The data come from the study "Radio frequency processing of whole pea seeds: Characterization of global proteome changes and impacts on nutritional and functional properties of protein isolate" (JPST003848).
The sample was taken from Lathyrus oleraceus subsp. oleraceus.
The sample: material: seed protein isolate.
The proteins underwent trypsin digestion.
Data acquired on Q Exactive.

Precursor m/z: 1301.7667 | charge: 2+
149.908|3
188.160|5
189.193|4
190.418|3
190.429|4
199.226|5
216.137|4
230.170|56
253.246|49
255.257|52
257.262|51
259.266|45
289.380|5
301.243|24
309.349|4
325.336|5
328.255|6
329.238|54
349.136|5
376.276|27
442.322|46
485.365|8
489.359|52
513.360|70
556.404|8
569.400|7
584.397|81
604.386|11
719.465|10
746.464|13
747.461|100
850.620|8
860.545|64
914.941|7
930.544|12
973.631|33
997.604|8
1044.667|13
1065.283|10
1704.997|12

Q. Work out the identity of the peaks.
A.
376.276 y1
489.359 y2
604.386 y3
746.464 y5
930.544 y7
329.238 b1
442.322 b2
513.360 b3
584.397 b4
747.461 b5
860.545 b6
973.631 b7
1044.667 b8
301.243 a1
485.365 a3
556.404 a4
719.465 a5
230.170 cleaved tag

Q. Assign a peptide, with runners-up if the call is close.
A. (tmt)-VIAAYLLAVLGGNTSPSAADIK(tmt)
Conf.: high

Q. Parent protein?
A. Uncharacterized protein (KIW84_057178, A0A9D5AMG1, Pisum sativum), residues 3 to 24.

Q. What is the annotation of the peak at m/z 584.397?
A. You are looking at b4 at m/z 584.397, which corresponds to the first 4 residues (VIAA), charge 1+.